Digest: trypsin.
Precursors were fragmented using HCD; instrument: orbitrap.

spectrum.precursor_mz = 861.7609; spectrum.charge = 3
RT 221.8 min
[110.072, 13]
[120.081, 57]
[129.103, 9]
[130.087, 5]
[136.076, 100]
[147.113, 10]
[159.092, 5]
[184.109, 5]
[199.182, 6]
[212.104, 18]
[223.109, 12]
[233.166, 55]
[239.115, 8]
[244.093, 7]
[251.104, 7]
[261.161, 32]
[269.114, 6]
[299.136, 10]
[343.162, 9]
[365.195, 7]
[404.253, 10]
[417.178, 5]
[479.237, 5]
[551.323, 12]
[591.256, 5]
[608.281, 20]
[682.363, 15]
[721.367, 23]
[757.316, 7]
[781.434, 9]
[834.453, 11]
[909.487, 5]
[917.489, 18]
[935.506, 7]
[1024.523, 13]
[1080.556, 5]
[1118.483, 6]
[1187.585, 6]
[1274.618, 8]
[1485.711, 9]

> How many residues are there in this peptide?
A total of 22 residues.

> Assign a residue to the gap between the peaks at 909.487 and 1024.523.
With a residue mass of 115.027, aspartate (D) matches the gap of 115.036.

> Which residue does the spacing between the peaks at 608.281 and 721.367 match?
The residue matching the gap of 113.086 is leucine or isoleucine (L/I), residue mass 113.084.

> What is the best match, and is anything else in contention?
LNHNELLTYPNSYDQVMFGTVK, 99%

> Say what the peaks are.
y1: 147.113
y4: 404.253
y5: 551.323
y6: 682.363
y7: 781.434
y8: 909.487
y9: 1024.523
y10: 1187.585
y11: 1274.618
y13: 1485.711
b3: 365.195
b4: 479.237
b5: 608.281
b6: 721.367
b7: 834.453
b8: 935.506
y1-18: 129.103
y1-17: 130.087
b5-17: 591.256
b8-18: 917.489
b9-18: 1080.556
internal PN-28: 184.109
internal PN: 212.104
internal SY-28: 223.109
internal NE: 244.093
internal SY: 251.104
internal PNS: 299.136
internal DQV: 343.162
immonium H: 110.072
immonium F: 120.081
immonium Y: 136.076